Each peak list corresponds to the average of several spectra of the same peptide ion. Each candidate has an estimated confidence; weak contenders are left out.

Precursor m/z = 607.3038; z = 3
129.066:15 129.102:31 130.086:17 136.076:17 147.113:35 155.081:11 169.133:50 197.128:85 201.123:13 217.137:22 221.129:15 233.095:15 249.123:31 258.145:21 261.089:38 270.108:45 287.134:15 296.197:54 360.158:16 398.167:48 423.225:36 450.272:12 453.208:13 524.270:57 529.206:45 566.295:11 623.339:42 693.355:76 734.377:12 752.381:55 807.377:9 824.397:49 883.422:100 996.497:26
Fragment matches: 147.11 -> y(1) +K | 423.23 -> y(3) +FE | 524.27 -> y(4) +T | 623.34 -> y(5) +V | 752.38 -> y(6) +E | 883.42 -> y(7) +M | 996.50 -> y(8) +I | 197.13 -> b(2) +PV | 296.20 -> b(3) +V | 450.27 -> b(5) +PG | 693.36 -> b(7) +DQ | 824.40 -> b(8) +M | 129.10 -> y(1)-18 | 130.09 -> y(1)-17 | 258.15 -> y(2)-18 | 734.38 -> y(6)-18 | 807.38 -> b(8)-17 | 169.13 -> a(2) | 155.08 -> PG internal | 201.12 -> VT internal | 221.13 -> TF-28 internal | 233.10 -> ME-28 internal | 249.12 -> TF internal | 261.09 -> ME internal | 270.11 -> PGD internal | 360.16 -> MEV internal | 398.17 -> PGDQ internal | 529.21 -> PGDQM internal
Candidate sequences: {"PVVPGDQMIMEVTFEK": "confident, 99%"}
Chemical formula: C81H130N18O25S2; Monoisotopic mass: 1818.8896 Da; Share of listed intensity explained: 92%; Backbone bonds with an ion: 11 of 15; Protein: 3-hydroxyacyl-[acyl-carrier-protein] dehydratase FabZ (fabZ, P0A6Q6); Position in protein: 104-119; Order not shown by the fragments: P1-V2, P4-G5, D6-Q7, F14-E15

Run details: The sample originates from Escherichia coli. MS2 fragmentation method: HCD.